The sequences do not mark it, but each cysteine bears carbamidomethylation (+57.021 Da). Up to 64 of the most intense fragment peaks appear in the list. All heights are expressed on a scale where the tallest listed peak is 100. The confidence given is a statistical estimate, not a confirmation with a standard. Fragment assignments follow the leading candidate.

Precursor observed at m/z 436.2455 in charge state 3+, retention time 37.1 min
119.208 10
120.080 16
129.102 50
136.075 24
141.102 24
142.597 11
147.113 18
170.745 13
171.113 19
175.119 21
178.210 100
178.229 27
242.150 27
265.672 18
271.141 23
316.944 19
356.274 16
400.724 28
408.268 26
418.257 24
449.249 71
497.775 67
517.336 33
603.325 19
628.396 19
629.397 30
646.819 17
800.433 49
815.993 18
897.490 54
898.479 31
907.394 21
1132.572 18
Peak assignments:
* 171.113 = b2
* 175.119 = y1
* 242.150 = b3
* 400.724 = y7^2
* 449.249 = y8^2
* 497.775 = y9^2
* 800.433 = y7
* 897.490 = y8
Putative peptide: LGAAPPPAK(+114.04)GSAR
Confidence: confident
Modified residues: a diglycine remnant of ubiquitin on K9; Chemical formula: C56H95N19O17; Share of listed intensity explained: 35%; Bonds covered: 6 of 12; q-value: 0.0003; From protein: Vacuolar protein sorting-associated protein 18 homolog (VPS18, Q9P253); Position in protein: 902-914; Organism: Homo sapiens; Order not shown by the fragments: L1-G2, P7-A12

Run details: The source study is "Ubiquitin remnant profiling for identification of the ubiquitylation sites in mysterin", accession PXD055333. Sample from Homo sapiens. Experimental condition: strain: HEK293T; material: cells; genotype: mysterin RING finger mutant (H4014N) overexpression; extract: K-ε-GG ubiquitin remnant peptide enrichment. Digested with trypsin. Fragmentation: HCD; instrument: Orbitrap Fusion Lumos.